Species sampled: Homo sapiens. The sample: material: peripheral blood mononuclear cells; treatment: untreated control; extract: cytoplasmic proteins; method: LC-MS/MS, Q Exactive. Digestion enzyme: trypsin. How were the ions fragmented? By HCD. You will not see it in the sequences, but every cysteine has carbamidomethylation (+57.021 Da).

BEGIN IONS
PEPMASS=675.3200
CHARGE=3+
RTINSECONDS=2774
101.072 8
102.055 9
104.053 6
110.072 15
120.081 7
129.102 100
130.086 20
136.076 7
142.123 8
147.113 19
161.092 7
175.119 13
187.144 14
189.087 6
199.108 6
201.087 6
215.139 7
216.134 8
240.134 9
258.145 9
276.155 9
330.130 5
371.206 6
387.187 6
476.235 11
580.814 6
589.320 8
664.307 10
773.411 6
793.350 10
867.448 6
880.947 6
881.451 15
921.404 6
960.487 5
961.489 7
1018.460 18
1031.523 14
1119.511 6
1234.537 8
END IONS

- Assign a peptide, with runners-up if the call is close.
  ITTSMQKDTPQEMEQTR
Conf.: 99%

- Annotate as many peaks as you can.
  Imm-Q 101.072; Imm-E 102.055; Imm-M 104.053; y1 175.119; a2 187.144; b2 215.139; y5 664.307; y6 793.350; y7 921.404; y8 1018.460; y9 1119.511; y10 1234.537

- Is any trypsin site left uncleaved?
  1 found, after K7.

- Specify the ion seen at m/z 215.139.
  Peak at m/z 215.139, assigned b2: the first 2 residues (IT), charge 1+.